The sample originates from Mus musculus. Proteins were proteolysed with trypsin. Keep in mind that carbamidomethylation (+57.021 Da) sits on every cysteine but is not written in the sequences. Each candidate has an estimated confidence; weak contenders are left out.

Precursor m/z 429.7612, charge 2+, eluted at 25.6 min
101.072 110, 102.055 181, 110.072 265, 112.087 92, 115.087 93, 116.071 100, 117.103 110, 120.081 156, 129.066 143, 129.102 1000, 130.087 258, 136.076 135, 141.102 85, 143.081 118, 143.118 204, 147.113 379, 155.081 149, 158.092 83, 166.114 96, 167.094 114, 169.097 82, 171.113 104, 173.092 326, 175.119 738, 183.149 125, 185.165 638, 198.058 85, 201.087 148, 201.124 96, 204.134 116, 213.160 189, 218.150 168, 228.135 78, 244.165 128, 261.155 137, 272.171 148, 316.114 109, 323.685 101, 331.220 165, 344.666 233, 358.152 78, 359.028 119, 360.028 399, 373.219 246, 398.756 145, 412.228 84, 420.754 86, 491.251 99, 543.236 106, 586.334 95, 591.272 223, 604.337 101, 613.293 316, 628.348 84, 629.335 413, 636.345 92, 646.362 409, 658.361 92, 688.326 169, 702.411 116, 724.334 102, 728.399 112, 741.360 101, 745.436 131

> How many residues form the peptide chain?
A total of 7 residues.

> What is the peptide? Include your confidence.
{"IVSVERR": "90%"}

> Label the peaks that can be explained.
102.055 -> imm(E), 112.087 -> imm(R-NH3), 158.092 -> y(1)-NH3, 175.119 -> y(1), 185.165 -> a(2), 213.160 -> b(2), 323.685 -> y(5)^2+, 331.220 -> y(2), 373.219 -> y(6)^2+, 420.754 -> precursor-H2O^2+, 628.348 -> y(5)-H2O, 629.335 -> y(5)-NH3, 646.362 -> y(5), 728.399 -> y(6)-NH3, 745.436 -> y(6)